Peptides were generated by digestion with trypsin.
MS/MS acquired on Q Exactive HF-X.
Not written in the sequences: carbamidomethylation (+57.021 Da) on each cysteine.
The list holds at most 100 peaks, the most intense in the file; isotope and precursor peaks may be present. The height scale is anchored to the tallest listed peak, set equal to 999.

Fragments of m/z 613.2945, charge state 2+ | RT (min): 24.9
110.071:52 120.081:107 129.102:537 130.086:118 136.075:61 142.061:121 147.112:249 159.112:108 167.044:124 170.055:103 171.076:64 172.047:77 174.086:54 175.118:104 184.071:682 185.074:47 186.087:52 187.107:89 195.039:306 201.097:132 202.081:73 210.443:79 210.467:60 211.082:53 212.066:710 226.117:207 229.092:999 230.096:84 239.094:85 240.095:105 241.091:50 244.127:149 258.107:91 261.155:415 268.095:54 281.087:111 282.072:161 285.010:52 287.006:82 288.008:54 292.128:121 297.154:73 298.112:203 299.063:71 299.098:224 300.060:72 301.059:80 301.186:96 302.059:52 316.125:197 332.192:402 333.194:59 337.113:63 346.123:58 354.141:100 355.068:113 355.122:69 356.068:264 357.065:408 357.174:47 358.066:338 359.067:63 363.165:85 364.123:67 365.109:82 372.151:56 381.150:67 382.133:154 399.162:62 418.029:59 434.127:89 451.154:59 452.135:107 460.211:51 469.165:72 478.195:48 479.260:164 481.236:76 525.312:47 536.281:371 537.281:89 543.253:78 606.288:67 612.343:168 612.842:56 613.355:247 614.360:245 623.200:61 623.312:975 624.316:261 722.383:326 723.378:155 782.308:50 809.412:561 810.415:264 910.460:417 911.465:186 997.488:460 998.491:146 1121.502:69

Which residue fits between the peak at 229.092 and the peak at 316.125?
The peaks are 87.033 apart, matching serine (S) with residue mass 87.032.

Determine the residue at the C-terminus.
Lysine [K].

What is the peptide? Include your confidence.
NNSTSVSGFANK
Conf.: 0.99

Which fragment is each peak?
- 120.081: imm(F)
- 129.102: y1-H2O
- 130.086: y1-NH3
- 147.112: y1
- 159.112: int SV-CO
- 174.086: int NS-CO
- 184.071: int NS-H2O
- 185.074: int NS-H2O 13C
- 186.087: int AN
- 187.107: int SV
- 201.097: a2
- 202.081: int NS
- 211.082: b2-H2O
- 212.066: b2-NH3
- 229.092: b2
- 230.096: b2 13C
- 244.127: y2-NH3
- 261.155: y2
- 292.128: int SGF
- 298.112: b3-H2O
- 299.098: b3-NH3
- 316.125: b3
- 332.192: y3
- 333.194: y3 13C
- 363.165: int SGFA
- 399.162: b4-H2O
- 479.260: y4
- 536.281: y5
- 537.281: y5 13C
- 606.288: y6-NH3
- 623.312: y6
- 624.316: y6 13C
- 722.383: y7
- 809.412: y8
- 810.415: y8 13C
- 910.460: y9
- 911.465: y9 13C
- 997.488: y10
- 998.491: y10 13C

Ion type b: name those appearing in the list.
b2 and b3.

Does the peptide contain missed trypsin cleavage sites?
Missed cleavages: none.